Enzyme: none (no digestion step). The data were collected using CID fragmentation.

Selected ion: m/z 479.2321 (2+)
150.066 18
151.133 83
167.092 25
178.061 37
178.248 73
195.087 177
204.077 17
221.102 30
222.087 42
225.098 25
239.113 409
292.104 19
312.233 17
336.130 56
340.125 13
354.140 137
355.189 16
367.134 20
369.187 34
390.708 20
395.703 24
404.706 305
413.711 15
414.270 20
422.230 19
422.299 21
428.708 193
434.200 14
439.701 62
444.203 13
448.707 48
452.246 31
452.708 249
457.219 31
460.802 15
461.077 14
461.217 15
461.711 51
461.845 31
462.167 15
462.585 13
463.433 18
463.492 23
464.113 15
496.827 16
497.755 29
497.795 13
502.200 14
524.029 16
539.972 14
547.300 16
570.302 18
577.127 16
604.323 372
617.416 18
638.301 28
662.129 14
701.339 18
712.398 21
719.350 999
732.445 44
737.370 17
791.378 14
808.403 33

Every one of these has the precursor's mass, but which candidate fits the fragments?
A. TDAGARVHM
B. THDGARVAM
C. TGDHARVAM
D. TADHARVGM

Which one? B, THDGARVAM. Looking at matched b and y ions, we get 3 for A, 11 for B, 7 for C and 3 for D.

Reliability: 99%
Annotation: b2-H2O = 221.102, b2 = 239.113, b3-H2O = 336.130, b3 = 354.140, b7^2 = 369.187, b8-H2O^2 = 395.703, b8^2 = 404.706, y8^2 = 428.708, y5 = 547.300, y6 = 604.323, b6 = 638.301, y7-H2O = 701.339, y7 = 719.350, b7 = 737.370, b8-NH3 = 791.378, b8 = 808.403